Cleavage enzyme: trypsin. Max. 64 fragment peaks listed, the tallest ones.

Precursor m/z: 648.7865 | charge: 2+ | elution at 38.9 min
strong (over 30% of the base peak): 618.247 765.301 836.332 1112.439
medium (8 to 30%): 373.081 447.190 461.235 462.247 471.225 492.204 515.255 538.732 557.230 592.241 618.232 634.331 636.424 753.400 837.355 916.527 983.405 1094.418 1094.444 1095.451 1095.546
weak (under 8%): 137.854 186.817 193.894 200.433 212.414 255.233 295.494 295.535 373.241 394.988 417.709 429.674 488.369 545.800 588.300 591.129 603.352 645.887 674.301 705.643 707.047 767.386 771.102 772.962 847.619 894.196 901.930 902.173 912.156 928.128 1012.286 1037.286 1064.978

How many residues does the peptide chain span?
10 residues.

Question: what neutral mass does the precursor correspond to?
Using (m/z − 1.00728) × 2, the mass is 1295.558 Da.

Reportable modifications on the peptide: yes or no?
Yes, report phosphorylation on Y8.

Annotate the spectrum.
m/z 618.232: y4+
m/z 765.301: y5+ +F
m/z 836.332: y6+ +A
m/z 983.405: y7+ +F
m/z 492.204: y7++
m/z 1112.439: y8+ +E
m/z 592.241: y9++ +A
m/z 461.235: b4+
m/z 1094.444: y8-H2O+
m/z 373.081: internal EY[Phospho]
m/z 1095.451: y8-H2O+ isotope

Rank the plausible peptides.
IAEFAFEY[Phospho]AR
Match confidence: 99%

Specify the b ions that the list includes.
b4.

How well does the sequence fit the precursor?
A theoretical m/z of 648.7867 puts the error at -0.2 ppm.

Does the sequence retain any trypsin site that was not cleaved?
There are none.